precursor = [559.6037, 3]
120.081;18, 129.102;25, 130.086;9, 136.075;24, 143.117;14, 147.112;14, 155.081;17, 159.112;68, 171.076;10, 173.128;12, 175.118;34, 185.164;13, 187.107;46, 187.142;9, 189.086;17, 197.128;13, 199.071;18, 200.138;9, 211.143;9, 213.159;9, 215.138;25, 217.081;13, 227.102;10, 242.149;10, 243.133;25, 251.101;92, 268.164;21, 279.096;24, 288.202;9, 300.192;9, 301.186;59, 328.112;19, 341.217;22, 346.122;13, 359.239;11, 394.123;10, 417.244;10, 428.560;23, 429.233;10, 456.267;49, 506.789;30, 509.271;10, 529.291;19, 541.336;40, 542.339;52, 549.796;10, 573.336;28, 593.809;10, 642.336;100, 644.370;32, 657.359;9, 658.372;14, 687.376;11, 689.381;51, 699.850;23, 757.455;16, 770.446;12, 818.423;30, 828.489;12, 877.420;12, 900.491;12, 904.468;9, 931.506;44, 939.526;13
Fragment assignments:
642.336  y11^2
251.101  a2
175.118  y1
279.096  b2
136.075  imm(Y)
699.850  y12^2
428.560  y11^3
529.291  y9^2
687.376  y6
359.239  y3
394.123  b3
593.809  y10^2
Likeliest peptide: DYDPEANK(+57.02)DNVLAR
Chance of being right: 0.35

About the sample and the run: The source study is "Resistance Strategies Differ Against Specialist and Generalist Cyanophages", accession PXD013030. Sample details: organism: Synechococcus; treatment: cyanophage infection. The protease used was trypsin. The mass spectrometer used was Q Exactive, with HCD as the fragmentation method.